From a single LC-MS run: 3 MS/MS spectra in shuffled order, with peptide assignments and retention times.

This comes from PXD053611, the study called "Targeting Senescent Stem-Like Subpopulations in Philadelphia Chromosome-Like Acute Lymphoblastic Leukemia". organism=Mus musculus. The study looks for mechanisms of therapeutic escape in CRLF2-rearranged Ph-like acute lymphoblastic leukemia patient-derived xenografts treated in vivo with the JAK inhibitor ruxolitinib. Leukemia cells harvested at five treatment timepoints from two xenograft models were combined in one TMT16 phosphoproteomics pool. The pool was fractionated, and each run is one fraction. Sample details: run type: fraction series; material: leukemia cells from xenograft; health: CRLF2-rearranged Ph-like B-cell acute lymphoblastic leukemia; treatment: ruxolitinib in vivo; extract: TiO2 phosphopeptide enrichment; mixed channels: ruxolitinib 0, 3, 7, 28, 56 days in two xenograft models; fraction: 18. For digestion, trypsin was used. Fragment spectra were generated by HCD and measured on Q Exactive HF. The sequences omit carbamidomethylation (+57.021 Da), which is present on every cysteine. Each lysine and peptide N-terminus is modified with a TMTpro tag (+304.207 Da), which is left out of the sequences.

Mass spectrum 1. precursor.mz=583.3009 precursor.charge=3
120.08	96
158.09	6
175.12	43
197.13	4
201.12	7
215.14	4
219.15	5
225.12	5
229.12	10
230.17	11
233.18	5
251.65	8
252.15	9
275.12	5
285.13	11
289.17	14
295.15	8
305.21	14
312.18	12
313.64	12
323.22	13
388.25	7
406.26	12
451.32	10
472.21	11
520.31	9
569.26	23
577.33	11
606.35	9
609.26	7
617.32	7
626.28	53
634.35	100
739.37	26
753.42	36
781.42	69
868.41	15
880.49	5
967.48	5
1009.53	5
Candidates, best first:
* TNGGFVELGPCHR	0.99
Fragment annotation:
120.08	96 immonium F
158.09	6 y1-NH3
175.12	43 y1
197.13	4 ?
201.12	7 internal VE-CO
215.14	4 ?
219.15	5 ?
225.12	5 ?
229.12	10 internal VE
230.17	11 ?
233.18	5 ?
251.65	8 ?
252.15	9 ?
275.12	5 ?
285.13	11 y4++
289.17	14 ?
295.15	8 y2-NH3
305.21	14 cleaved tag
312.18	12 y2
313.64	12 y5++
323.22	13 ?
388.25	7 ?
406.26	12 b1
451.32	10 ?
472.21	11 y3
520.31	9 b2
569.26	23 y4
577.33	11 b3
606.35	9 a4
609.26	7 y5-NH3
617.32	7 b4-NH3
626.28	53 y5
634.35	100 b4
739.37	26 y6
753.42	36 a5
781.42	69 b5
868.41	15 y7
880.49	5 b6
967.48	5 y8
1009.53	5 b7
Recorded at 57.1 min

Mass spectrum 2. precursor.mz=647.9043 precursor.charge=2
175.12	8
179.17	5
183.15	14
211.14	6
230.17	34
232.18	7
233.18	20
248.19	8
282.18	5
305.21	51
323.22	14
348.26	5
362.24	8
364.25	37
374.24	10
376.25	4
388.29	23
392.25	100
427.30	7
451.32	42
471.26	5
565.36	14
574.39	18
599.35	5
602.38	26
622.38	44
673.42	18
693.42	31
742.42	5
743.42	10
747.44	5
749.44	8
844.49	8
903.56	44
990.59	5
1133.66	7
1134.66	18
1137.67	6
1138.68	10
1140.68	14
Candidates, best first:
* SPLAGNK	0.99
Fragment annotation:
175.12	8 ?
179.17	5 ?
183.15	14 internal PL-CO
211.14	6 internal PL
230.17	34 ?
232.18	7 ?
233.18	20 ?
248.19	8 ?
282.18	5 internal PLA
305.21	51 cleaved tag
323.22	14 ?
348.26	5 ?
362.24	8 ?
364.25	37 a1
374.24	10 ?
376.25	4 ?
388.29	23 ?
392.25	100 b1
427.30	7 ?
451.32	42 y1
471.26	5 ?
565.36	14 y2
574.39	18 a3
599.35	5 ?
602.38	26 b3
622.38	44 y3
673.42	18 b4
693.42	31 y4
742.42	5 ?
743.42	10 ?
747.44	5 ?
749.44	8 ?
844.49	8 b6
903.56	44 y6
990.59	5 ?
1133.66	7 ?
1134.66	18 ?
1137.67	6 ?
1138.68	10 ?
1140.68	14 ?
Recorded at 40.0 min

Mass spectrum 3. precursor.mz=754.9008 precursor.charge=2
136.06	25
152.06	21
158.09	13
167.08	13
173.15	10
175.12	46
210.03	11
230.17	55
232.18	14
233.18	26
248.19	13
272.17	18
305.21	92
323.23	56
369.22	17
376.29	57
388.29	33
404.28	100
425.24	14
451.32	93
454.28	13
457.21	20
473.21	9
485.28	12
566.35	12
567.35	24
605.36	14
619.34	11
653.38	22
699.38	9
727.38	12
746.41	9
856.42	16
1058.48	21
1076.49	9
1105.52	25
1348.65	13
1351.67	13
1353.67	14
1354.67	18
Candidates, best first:
* VYCESDK	0.99
Fragment annotation:
136.06	25 ?
152.06	21 ?
158.09	13 ?
167.08	13 ?
173.15	10 ?
175.12	46 ?
210.03	11 ?
230.17	55 ?
232.18	14 ?
233.18	26 ?
248.19	13 ?
272.17	18 ?
305.21	92 cleaved tag
323.23	56 ?
369.22	17 ?
376.29	57 a1
388.29	33 ?
404.28	100 b1
425.24	14 ?
451.32	93 y1
454.28	13 ?
457.21	20 ?
473.21	9 ?
485.28	12 ?
566.35	12 y2
567.35	24 b2
605.36	14 ?
619.34	11 ?
653.38	22 y3
699.38	9 a3
727.38	12 b3
746.41	9 ?
856.42	16 b4
1058.48	21 b6
1076.49	9 ?
1105.52	25 y6
1348.65	13 ?
1351.67	13 ?
1353.67	14 ?
1354.67	18 ?
Recorded at 35.7 min